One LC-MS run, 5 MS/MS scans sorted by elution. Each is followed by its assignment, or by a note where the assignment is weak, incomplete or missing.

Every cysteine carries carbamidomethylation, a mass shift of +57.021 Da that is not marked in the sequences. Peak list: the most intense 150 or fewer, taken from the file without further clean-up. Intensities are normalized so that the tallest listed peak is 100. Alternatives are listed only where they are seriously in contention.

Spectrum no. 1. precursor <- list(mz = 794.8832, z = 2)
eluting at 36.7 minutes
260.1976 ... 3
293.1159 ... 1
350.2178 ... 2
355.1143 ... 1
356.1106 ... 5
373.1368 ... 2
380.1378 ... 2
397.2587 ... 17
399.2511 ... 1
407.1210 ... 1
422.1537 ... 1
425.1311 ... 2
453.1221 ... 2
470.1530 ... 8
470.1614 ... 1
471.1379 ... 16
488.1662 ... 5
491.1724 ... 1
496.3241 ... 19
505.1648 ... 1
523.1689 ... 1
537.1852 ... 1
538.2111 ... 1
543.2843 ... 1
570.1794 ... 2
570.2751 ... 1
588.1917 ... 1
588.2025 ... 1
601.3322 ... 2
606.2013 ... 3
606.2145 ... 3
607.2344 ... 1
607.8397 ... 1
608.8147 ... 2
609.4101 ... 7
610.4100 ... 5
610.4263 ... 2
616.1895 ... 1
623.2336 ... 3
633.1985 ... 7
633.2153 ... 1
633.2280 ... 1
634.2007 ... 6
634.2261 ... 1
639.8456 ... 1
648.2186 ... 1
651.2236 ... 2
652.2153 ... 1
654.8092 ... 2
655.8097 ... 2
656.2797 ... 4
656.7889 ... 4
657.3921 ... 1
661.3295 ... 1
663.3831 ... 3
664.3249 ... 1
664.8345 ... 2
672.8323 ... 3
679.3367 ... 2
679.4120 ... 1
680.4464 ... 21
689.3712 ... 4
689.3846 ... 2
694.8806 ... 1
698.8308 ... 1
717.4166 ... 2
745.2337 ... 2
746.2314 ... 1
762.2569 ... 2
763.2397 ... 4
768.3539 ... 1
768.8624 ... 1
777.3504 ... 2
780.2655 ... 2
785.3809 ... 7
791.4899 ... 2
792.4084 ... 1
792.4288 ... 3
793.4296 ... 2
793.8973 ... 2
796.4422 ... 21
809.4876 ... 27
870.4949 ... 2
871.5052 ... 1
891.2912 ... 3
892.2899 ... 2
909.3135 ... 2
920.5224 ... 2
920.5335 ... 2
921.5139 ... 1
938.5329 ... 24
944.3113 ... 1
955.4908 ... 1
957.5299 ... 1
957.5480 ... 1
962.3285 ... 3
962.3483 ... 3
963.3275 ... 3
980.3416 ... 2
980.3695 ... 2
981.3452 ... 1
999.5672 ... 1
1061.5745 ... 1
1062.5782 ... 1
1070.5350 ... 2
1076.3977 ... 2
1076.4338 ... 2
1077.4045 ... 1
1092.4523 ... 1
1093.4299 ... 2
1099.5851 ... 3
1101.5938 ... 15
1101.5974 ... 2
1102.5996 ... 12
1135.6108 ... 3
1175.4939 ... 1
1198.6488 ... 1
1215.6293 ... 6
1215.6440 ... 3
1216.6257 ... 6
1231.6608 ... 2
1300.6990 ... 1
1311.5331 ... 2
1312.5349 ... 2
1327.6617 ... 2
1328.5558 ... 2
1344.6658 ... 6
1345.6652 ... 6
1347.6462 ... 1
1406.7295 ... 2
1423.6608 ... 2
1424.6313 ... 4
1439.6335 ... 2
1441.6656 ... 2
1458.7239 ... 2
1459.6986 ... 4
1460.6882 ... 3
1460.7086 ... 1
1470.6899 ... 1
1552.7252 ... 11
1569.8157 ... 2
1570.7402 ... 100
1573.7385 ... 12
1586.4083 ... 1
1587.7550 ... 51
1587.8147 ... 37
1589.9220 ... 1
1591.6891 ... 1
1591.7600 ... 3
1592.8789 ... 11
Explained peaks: none
ID: none found

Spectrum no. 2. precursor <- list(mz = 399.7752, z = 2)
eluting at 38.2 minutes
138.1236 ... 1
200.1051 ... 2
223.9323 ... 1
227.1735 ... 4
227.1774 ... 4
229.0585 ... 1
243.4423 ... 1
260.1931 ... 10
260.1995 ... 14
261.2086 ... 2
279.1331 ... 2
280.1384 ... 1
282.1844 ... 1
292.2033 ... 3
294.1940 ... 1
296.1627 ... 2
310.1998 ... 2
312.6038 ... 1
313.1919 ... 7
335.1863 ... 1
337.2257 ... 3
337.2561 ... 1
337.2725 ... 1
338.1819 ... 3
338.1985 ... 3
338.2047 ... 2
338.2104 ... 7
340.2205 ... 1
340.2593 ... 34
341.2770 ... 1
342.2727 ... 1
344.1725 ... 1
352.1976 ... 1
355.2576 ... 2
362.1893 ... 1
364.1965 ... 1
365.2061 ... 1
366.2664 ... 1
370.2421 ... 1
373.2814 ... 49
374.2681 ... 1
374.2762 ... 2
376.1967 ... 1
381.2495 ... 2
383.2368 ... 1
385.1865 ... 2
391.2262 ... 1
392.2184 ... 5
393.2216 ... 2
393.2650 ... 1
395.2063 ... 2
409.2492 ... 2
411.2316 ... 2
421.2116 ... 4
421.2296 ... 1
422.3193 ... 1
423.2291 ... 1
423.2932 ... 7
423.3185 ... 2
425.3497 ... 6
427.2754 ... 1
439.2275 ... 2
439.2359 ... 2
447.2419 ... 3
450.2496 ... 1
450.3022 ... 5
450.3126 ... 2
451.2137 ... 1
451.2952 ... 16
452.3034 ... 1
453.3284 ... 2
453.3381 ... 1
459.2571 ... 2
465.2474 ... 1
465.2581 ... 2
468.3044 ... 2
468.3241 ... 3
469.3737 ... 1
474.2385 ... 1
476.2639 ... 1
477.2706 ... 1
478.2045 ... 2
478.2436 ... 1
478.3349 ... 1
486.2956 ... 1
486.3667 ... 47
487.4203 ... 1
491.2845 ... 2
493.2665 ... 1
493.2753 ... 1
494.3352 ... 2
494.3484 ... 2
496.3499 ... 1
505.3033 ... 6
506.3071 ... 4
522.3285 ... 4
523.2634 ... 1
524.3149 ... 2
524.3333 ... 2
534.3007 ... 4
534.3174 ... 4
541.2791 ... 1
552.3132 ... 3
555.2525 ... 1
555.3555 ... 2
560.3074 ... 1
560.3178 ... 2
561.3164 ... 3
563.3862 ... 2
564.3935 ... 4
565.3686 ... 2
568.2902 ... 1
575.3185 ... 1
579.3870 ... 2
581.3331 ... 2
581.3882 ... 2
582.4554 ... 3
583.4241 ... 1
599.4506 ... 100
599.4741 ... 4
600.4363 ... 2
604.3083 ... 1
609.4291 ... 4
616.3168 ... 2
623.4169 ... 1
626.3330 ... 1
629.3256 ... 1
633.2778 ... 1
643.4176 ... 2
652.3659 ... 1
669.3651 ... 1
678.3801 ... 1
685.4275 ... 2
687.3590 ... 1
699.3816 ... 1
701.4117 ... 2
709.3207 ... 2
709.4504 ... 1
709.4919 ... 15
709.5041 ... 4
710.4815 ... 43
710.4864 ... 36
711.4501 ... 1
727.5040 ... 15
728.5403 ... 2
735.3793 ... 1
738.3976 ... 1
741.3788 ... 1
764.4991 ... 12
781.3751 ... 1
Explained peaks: 200.1051 (b2+); 227.1774 (int. IL); 260.1995 (y2+); 296.1627 (b3-NH3+); 313.1919 (b3+); 340.2593 (int. ILL); 373.2814 (y3+); 409.2492 (b4-NH3+); 486.3667 (y4+); 522.3285 (b5-NH3+); 599.4506 (y5+); 710.4815 (y6-NH3+); 727.5040 (y6+)
ID: AQILLLK
Match probability: 0.65

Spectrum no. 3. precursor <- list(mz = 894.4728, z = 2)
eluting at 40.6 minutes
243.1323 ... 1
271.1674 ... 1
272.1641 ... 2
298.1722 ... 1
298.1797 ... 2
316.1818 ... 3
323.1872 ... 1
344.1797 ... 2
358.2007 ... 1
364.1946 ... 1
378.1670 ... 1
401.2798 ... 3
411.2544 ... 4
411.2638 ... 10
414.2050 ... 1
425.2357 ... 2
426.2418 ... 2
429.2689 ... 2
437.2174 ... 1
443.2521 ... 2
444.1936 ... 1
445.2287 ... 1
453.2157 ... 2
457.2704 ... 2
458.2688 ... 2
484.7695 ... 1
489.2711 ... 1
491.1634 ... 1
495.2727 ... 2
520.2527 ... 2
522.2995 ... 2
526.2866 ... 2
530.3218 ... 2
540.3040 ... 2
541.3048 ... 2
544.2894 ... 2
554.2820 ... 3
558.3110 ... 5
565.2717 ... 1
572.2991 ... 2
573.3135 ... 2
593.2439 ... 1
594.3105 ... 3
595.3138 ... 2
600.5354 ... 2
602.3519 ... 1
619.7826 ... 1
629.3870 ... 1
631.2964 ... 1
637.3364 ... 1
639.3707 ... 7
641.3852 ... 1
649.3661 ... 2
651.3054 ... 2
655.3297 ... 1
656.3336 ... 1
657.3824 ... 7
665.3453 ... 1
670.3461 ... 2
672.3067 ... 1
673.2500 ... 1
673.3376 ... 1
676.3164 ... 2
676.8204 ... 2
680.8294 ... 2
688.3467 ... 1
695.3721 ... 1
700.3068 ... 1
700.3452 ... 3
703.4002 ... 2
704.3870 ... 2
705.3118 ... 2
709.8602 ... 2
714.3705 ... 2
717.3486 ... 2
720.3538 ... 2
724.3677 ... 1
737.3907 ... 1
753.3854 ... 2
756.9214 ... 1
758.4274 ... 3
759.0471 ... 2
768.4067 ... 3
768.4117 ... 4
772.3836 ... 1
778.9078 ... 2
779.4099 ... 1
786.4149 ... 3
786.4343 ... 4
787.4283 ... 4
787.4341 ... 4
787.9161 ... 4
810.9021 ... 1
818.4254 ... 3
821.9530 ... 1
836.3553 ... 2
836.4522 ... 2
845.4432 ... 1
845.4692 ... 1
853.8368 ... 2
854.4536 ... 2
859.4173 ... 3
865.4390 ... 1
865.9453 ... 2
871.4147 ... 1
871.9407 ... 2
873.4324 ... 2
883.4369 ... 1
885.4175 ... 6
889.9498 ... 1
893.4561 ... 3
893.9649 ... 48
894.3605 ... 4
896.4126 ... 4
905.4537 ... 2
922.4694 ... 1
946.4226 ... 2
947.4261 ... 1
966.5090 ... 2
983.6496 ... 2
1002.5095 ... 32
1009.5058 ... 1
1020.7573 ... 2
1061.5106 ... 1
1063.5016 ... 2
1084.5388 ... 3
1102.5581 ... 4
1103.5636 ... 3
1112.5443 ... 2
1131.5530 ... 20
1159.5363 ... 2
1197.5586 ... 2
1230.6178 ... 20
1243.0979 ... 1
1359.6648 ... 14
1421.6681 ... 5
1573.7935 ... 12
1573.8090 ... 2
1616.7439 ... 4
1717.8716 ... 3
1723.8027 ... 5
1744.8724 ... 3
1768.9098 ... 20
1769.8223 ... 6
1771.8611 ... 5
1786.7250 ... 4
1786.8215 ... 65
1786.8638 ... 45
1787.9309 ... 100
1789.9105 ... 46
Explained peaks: none
ID: unidentified

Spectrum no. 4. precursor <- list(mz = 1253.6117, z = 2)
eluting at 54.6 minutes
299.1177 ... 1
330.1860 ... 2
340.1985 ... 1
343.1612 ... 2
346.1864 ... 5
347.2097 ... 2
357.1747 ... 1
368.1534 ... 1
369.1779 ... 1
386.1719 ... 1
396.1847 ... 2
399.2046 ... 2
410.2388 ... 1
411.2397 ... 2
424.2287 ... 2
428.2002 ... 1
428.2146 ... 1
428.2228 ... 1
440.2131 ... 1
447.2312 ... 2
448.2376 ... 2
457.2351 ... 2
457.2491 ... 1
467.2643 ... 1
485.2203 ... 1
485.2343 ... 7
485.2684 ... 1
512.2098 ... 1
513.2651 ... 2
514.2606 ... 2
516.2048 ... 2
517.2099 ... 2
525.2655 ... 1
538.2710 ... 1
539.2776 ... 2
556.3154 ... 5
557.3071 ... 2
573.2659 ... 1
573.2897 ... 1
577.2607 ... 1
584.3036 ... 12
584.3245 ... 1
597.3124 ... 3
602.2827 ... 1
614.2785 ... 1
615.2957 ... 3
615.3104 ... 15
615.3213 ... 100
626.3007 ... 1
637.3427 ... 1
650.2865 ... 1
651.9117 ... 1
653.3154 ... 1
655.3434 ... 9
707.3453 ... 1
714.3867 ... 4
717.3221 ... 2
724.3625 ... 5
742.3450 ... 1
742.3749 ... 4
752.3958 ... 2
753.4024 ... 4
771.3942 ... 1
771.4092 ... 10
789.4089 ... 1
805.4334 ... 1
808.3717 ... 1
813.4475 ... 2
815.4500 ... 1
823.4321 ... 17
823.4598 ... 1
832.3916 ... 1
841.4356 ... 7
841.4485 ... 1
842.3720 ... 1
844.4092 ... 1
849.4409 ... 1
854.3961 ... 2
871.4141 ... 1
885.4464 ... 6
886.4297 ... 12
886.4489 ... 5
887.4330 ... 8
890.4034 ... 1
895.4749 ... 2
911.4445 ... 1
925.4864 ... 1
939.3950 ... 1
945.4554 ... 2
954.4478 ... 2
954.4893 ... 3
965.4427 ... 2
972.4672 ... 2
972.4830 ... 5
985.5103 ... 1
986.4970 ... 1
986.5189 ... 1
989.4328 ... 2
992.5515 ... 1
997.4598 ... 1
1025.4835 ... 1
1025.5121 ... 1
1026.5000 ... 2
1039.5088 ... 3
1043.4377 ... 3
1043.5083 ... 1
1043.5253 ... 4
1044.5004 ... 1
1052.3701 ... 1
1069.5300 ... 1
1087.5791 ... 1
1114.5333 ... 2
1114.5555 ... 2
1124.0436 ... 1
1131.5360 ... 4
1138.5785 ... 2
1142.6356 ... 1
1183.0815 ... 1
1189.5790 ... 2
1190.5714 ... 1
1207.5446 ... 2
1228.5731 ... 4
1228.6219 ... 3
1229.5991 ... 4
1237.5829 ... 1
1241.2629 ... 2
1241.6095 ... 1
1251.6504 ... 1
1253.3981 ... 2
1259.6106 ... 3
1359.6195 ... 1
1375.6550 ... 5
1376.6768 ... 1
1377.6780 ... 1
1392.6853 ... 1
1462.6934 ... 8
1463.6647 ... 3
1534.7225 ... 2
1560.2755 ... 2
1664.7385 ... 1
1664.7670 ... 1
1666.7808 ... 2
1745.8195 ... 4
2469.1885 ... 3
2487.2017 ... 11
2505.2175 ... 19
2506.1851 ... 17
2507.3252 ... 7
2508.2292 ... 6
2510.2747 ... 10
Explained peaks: none
ID: unidentified
Several fragments fit a peptide of similar m/z: AAVDAGVASVMASFNEVDGVPATGNR [z=2] - 346.1864 (y3+); 357.1747 (b4+); 428.2146 (b5+); 447.2312 (y4+); 485.2343 (b6+); 584.3036 (b7+); 615.3213 (y6+); 655.3434 (b8+); 714.3867 (y7+); 742.3749 (b9+); 771.4092 (y8+); 841.4356 (b10+); 972.4830 (b11+); 985.5103 (y10+); 1043.5253 (b12+); 1114.5555 (y11+); 1375.6550 (y13+); 1462.6934 (y14+); 1664.7670 (y16+)

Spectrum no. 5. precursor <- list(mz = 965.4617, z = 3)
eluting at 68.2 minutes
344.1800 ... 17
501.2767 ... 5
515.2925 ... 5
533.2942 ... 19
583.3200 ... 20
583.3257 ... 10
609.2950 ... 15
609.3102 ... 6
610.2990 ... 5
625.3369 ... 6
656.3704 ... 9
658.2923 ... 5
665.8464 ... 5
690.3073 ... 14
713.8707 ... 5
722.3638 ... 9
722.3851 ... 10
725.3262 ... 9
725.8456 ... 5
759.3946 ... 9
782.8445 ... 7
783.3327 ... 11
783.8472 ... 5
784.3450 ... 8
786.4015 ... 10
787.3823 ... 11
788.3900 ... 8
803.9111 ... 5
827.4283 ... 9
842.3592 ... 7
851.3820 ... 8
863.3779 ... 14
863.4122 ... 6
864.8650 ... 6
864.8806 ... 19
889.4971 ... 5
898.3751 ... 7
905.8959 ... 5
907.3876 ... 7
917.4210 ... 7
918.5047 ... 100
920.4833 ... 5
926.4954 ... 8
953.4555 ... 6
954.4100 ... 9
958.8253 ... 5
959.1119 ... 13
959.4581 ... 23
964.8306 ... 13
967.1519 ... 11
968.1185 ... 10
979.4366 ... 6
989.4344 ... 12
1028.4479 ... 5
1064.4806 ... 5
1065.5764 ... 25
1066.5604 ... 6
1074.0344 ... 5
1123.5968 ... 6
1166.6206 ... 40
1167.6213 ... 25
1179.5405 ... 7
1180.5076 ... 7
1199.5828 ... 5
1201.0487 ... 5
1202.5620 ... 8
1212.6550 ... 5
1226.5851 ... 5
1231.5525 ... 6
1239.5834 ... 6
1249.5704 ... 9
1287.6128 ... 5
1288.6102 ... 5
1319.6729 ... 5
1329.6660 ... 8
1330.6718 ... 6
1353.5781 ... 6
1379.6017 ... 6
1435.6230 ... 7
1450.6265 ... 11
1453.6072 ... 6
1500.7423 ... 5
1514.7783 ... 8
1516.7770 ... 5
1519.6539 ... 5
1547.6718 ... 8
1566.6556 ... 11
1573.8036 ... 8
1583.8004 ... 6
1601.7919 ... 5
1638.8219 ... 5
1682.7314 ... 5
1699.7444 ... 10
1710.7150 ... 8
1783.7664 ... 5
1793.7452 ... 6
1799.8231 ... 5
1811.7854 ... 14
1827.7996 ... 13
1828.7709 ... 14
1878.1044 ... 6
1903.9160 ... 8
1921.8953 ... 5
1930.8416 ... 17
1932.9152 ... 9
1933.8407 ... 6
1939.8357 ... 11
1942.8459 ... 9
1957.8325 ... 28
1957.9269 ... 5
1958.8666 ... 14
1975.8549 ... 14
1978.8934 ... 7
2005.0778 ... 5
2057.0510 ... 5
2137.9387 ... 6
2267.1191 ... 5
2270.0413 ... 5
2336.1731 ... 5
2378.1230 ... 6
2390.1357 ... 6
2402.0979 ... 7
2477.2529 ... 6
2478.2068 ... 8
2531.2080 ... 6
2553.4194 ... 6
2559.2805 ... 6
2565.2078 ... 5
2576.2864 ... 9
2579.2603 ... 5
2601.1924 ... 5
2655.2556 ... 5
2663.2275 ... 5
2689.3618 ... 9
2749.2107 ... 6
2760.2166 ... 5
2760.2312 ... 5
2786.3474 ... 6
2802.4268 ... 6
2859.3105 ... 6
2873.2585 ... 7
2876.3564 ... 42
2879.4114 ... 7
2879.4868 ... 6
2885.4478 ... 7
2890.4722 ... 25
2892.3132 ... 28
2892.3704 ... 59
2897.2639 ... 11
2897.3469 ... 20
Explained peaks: none
ID: no peptide assigned
Several fragments fit a peptide of similar m/z: KNNGVCIMDFAEANYTFPVINSNFK [z=3] - 609.2950 (y5+); 722.3851 (y6+); 918.5047 (y8+); 1065.5764 (y9+); 1166.6206 (y10+); 1379.6017 (b12+); 1975.8549 (b17+)

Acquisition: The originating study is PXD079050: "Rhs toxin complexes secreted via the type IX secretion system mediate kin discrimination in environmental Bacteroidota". Taxonomy: Chryseobacterium nematophagum. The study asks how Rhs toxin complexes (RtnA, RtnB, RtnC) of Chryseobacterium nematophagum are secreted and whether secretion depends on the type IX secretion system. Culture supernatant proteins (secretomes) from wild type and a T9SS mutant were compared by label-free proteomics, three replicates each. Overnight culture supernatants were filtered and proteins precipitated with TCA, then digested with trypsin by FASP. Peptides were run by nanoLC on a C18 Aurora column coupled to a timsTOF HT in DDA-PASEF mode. enzyme=trypsin. Spectrometer: timsTOF HT.